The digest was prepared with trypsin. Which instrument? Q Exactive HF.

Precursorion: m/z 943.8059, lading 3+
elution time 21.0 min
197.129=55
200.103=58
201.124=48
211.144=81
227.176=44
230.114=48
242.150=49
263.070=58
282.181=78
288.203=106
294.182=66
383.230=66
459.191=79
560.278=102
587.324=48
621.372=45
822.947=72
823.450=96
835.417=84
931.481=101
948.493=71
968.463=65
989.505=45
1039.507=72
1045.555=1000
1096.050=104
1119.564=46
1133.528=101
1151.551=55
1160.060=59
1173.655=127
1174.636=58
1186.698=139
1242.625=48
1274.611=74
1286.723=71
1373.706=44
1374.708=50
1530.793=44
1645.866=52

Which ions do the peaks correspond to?
  288.20 y2+ +LR
  835.42 y7+
  948.49 y8+ +L
  1045.56 y9+ +P
  1173.66 y10+ +K
  587.32 y10++
  1286.72 y11+ +L
  1530.79 y13+ +DE
  931.48 y16++ +ALM(ox)
  1096.05 y19++ +DVD
  1160.06 y20++ +Q
  1274.61 y22++ +TQ
  282.18 b3+ +APL
  383.23 b4+ +T
  968.46 b9+
  1039.51 b10+ +A
  1151.55 y20-NH3++
  1242.63 y22-CH4SO++
  989.51 b18-NH3++
  211.14 internal-PL
  230.11 internal-TQ
  263.07 internal-M(ox)D

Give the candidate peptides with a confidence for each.
  APLTQQDVDALM(ox)DELKPLTTSEELR (firm, 99%)

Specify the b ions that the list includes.
b3, b4, b9 and b10.

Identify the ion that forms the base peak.
Ion: y9+. m/z: 1045.555. Corresponds to the last 9 residues (PLTTSEELR), charge 1+.